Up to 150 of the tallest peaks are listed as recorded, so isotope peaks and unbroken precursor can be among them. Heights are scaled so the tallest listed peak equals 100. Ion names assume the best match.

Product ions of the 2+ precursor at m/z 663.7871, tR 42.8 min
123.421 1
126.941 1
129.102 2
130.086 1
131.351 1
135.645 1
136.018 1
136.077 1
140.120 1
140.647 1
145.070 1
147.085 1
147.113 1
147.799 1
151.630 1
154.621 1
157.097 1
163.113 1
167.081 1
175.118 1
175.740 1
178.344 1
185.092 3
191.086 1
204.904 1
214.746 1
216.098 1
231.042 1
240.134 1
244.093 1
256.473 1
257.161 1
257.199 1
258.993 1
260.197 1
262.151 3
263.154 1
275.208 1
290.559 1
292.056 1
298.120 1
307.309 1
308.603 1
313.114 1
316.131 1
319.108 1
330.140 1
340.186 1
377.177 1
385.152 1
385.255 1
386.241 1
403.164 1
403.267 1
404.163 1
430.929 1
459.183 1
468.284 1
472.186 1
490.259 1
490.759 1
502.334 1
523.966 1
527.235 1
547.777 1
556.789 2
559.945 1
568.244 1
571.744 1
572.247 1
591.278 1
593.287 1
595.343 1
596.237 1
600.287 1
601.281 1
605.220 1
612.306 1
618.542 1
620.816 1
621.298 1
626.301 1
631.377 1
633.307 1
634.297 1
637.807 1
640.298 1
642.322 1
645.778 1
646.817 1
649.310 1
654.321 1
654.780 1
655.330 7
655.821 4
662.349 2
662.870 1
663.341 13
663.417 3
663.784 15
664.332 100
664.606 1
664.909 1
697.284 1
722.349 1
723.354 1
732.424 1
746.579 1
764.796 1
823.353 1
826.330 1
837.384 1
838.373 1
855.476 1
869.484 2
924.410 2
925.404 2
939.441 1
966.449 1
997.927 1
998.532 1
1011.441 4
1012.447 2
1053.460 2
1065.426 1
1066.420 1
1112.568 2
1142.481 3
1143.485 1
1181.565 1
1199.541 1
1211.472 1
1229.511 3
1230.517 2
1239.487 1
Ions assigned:
175.118: y1 +R
262.151: y2 +S
377.177: y3 +D
490.259: y4 +I
621.298: y5 +M
722.349: y6 +T
837.384: y7 +D
924.410: y8 +S
1011.441: y9 +S
1142.481: y10 +M
571.744: y10++
1229.511: y11 +S
185.092: b2 +PS
316.131: b3 +M
403.164: b4 +S
605.220: b6 +SD
1065.426: b10
167.081: b2-H2O
298.120: b3-H2O
385.152: b4-H2O
472.186: b5-H2O
157.097: a2
654.780: precursor-H2O++
663.784: precursor++
263.154: y2 iso1
572.247: y10++ iso1
723.354: y6 iso1
1012.447: y9 iso1
1066.420: b10 iso1
1143.485: y10 iso1
1230.517: y11 iso1
Putative peptide: PSMSSDTMIDSR
Reliability: 99%
Mods: none
Chemical formula: C51H87N15O22S2
Calculated mass: 1325.5592 Da
Explained intensity: 23%
Protein's organism: Schizosaccharomyces pombe
Precursor neutral mass: 1325.560 Da
Order taken from the database: none

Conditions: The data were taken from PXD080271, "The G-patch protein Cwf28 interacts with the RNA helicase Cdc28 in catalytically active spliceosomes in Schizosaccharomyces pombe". The sample comes from Schizosaccharomyces pombe. Recorded for this sample: strain: h- cwf28-TAP::KanMX4; genotype: Cwf28 C-terminally TAP-tagged; material: tandem affinity purification eluate from cells; treatment: bait: Cwf28-TAP; medium: YE + 5S, 32 °C; extract: tandem affinity purification, tryptic digest. Protease used: trypsin. MS2 spectra: HCD, acquired on LTQ Orbitrap Elite.